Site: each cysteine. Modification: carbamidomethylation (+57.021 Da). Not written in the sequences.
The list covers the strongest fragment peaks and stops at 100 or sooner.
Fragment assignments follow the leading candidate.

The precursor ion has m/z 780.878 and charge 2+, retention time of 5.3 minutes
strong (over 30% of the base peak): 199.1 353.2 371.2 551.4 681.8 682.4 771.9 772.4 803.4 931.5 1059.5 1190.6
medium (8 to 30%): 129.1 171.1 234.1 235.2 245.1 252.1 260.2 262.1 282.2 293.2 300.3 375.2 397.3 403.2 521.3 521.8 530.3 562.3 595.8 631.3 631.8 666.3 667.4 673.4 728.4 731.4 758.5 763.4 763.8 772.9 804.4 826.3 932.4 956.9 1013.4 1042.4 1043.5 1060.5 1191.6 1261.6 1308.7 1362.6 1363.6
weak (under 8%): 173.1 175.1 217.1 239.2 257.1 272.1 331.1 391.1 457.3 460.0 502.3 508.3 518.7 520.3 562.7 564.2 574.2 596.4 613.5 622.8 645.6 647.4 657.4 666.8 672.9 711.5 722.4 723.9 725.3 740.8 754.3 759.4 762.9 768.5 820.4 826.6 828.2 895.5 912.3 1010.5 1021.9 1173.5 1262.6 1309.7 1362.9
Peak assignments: y1+ (175.1), y2+ (262.1), y5+ (551.4), y6+ (666.3), y7+ (803.4), y8+ (931.5), y9+ (1059.5), y9++ (530.3), y10+ (1190.6), y10++ (595.8), y11+ (1261.6), y11++ (631.3), y12+ (1362.6), y12++ (681.8), y13++ (731.4), b2+ (199.1), b3+ (300.3), b4+ (371.2), b5+ (502.3), b7+ (758.5), b8+ (895.5), b9+ (1010.5), y2-NH3+ (245.1), y10-NH3+ (1173.5), b3-H2O+ (282.2), b4-H2O+ (353.2), a2+ (171.1), precursor-H2O++ (771.9), y7+ M+1 (804.4), y8+ M+1 (932.4), y9+ M+1 (1060.5), y10+ M+1 (1191.6), y11+ M+1 (1262.6)
Assignment: VVTAMQQHDTSTSR
Certainty: firm
Alternatives: nothing close
Modified residues: none; Molecular formula: C62H105N21O24S; Monoisotopic mass: 1559.7362 Da; Cleavages seen: 11 of 13; From protein: SNF7 (Nmar_0061, A9A552); Location: 66-79; Observed mass: 1559.741 Da; Order not shown by the fragments: T10-T12

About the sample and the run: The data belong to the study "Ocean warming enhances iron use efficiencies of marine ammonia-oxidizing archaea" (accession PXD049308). The biological source of the sample is Nitrosopumilus maritimus SCM1. Enzyme used for proteolysis: trypsin. Spectra were acquired on Orbitrap Fusion. Fragment m/z values are accurate only to about 0.5.